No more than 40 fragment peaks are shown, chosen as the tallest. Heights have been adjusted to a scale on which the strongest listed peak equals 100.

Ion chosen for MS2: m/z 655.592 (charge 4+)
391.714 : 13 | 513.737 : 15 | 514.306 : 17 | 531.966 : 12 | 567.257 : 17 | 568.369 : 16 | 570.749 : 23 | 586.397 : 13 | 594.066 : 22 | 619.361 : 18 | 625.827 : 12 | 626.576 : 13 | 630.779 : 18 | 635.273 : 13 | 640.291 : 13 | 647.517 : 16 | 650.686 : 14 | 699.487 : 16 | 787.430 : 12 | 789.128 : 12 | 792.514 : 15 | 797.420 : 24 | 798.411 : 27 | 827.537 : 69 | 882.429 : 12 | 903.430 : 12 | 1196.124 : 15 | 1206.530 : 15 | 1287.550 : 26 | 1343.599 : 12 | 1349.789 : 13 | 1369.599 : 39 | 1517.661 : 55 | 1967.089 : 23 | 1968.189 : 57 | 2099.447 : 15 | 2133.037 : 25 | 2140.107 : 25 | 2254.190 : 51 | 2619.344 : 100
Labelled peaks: 2619.344 = prec, 827.537 = y7, 1369.599 = b11, 2140.107 = y17, 797.420 = y19^3, 699.487 = y6, 1206.530 = b10, 586.397 = y5, 787.430 = y12^2
Candidate: TQHLSNDHIC[Carbamidomethyl]YFLYQILRGLK [0.90]
Explained intensity: 34%; Bonds covered: 8 of 20; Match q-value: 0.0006; Measured neutral mass: 2618.339 Da

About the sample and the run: The sample was taken from Mus musculus. The sample: treatment: proximity-dependent biotinylation of Lima1 interactors; extract: anti-biotin antibody enrichment of biotinylated peptides. Enzyme used for proteolysis: trypsin. Measurements were performed with timsTOF Pro as the instrument. The software merged each recognised isotope cluster into one peak at charge 1.